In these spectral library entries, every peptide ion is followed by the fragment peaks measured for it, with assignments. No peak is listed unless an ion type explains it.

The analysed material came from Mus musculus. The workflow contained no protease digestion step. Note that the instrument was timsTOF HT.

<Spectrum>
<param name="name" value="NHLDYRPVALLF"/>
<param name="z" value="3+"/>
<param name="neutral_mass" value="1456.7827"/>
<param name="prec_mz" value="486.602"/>
<mass>224.113 235.085 252.110 348.167 365.200 480.221 498.257 524.775 525.262 533.778 581.311 581.804 582.308 590.322 643.283 646.865 799.394 1049.523 1066.544 1179.621</mass>
<height>2 4 10 2 2 5 2 2 6 53 2 9 9 100 2 13 1 3 6 6</height>
<annotation>"a2" "b2-NH3" "b2" "b3-NH3" "b3" "b4" "b8 2+" "b9-H2O 2+" "b9-NH3 2+" "b9 2+" "b10-H2O 2+" "b10-NH3 2+" "b10-NH3 2+ 13C" "b10 2+" "b5" "b11 2+" "b6" "b9-NH3" "b9" "b10"</annotation>
</Spectrum>
Posterior probability: 99%

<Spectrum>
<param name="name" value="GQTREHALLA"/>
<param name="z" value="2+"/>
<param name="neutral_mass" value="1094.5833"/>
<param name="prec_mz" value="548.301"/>
<mass>382.177 390.692 425.224 438.225 447.237 494.771 495.262 503.778 572.285 709.334 780.377 893.457 893.482 1006.560</mass>
<height>8 100 7 6 90 6 8 30 8 9 55 21 5 5</height>
<annotation>"b7-NH3 2+" "b7 2+" "b4-H2O" "b8-H2O 2+" "b8 2+" "b9-H2O 2+" "b9-NH3 2+" "b9 2+" "b5" "b6" "b7" "b8" "y8-NH3" "b9"</annotation>
</Spectrum>
Posterior probability: 95%